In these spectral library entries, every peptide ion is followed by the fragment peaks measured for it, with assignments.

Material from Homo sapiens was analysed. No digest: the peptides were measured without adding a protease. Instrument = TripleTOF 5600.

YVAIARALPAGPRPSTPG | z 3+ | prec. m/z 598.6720
136.072/10
136.077/23 <Y immonium>
173.093/12 <y2>
235.133/11
235.141/39 <a2>
235.152/12
263.131/7
263.137/12 <b2>
263.143/12
309.151/7
345.169/8
483.299/8
524.246/6
563.229/6
604.310/7
667.341/8
674.384/10 <y14²⁺>
703.343/7
711.358/7
711.371/11 <y7>
730.911/9 <y15²⁺>
745.429/7 <b7>
766.443/100 <y16²⁺>
766.492/8
766.914/7
766.926/11
768.399/12 <y8>
768.425/10
789.471/9
797.438/6
797.458/29
797.475/28
802.444/13 <b16-H2O²⁺>
802.472/8
811.440/8
811.468/68 <b16²⁺>
815.961/7 <y17²⁺>
830.525/10 <a8>
858.517/13 <b8>
858.537/15
893.515/6
936.468/13
936.486/20 <y10>
936.499/7
936.513/19
936.532/10
1105.599/6
1120.584/6
1120.644/8
1195.589/9
1195.654/13
1347.784/8
1460.846/11 <y15>
1471.799/11
1531.911/54
1531.943/16
1588.884/10
1593.998/13
1629.829/13
1629.966/20
1792.943/42
1792.987/15
1793.012/14
2065.152/10
Posterior probability: 0.99

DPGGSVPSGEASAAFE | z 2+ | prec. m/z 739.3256
120.076/42
120.082/100 <F immonium>
295.127/81 <y2>
295.136/35
295.140/31
309.112/29 <b4-H2O>
327.126/28 <b4>
354.180/28
369.178/39
369.190/30
371.157/43
398.214/29
414.163/23 <b5>
414.175/39
424.184/31
442.199/39
467.216/31
470.237/31
485.234/36 <a6>
495.205/33
495.215/65 <b6-H2O>
495.230/44
495.240/24
513.216/33
513.225/79 <b6>
513.238/42
513.244/42
513.248/49
547.752/25
564.236/23
582.241/25
589.256/26
597.265/25
597.279/42
597.317/34
600.255/35
610.273/24 <b7>
622.329/23
671.315/27
697.324/26 <b8>
786.299/29
791.287/28
839.504/28
954.424/41 <b11>
1023.426/72 <b12-H2O>
1041.434/31 <b12>
1112.465/37 <b13>
1137.609/32
1165.511/22 <b14-H2O>
1176.626/22
1183.508/22
1183.513/22
1183.518/34 <b14>
1183.528/22
1183.537/22
1183.542/66
1183.552/34
1183.557/34
1183.562/45
1183.566/34
1393.580/35
1429.563/44
1476.652/34
1476.733/39
Posterior probability: 0.99